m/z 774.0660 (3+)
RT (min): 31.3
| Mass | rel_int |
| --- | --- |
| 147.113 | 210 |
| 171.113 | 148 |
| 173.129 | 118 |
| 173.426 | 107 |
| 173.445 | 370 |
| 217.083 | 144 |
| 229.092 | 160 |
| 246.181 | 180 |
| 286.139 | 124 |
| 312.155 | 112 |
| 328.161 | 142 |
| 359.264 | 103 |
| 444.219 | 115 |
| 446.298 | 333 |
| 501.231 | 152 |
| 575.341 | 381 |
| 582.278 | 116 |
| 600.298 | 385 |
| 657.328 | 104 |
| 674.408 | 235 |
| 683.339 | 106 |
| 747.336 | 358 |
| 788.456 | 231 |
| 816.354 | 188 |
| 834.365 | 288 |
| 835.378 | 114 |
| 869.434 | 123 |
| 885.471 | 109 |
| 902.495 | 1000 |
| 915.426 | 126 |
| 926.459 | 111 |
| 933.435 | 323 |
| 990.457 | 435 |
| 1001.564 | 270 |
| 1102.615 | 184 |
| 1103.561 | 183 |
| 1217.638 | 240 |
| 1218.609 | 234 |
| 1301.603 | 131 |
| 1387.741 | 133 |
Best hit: KENEVM(+15.99)SVGLDTVNNVESLVK
Match confidence: 0.90
PTMs: oxidation on M6
Molecular formula: C97H166N26O37S
Theoretical neutral mass: 2319.1628 Da
Mass error: +5.8 ppm
Cleavages seen: 17 of 20
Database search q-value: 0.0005
Neutral mass: 2319.176 Da
Residues whose order the peaks leave open: K1-E4
Peak assignments: {"y1": 147.11, "y2": 246.18, "y3": 359.26, "y4": 446.30, "y5": 575.34, "y6": 674.41, "y7": 788.46, "y8": 902.50, "y9": 1001.56, "y10": 1102.62, "y11": 1217.64, "y13": 1387.74, "b4": 501.23, "b5": 600.30, "b6": 747.34, "b7": 834.37, "b8": 933.44, "b9": 990.46, "y8-NH3": 885.47, "b6-CH4SO": 683.34, "b7-H2O": 816.35, "b8-CH4SO": 869.43, "b8-H2O": 915.43, "b9-CH4SO": 926.46, "b12-H2O": 1301.60, "GL internal": 171.11, "DT internal": 217.08, "NN internal": 229.09, "GLD internal": 286.14, "VNN internal": 328.16}

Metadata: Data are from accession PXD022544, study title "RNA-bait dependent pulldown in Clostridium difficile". Source species: Clostridioides difficile 630. Sample details: strain: 630; material: cell lysate; extract: RNA-bait pull-down eluate (streptavidin beads). Digestion: trypsin. Recorded with HCD fragmentation (instrument: Orbitrap Fusion).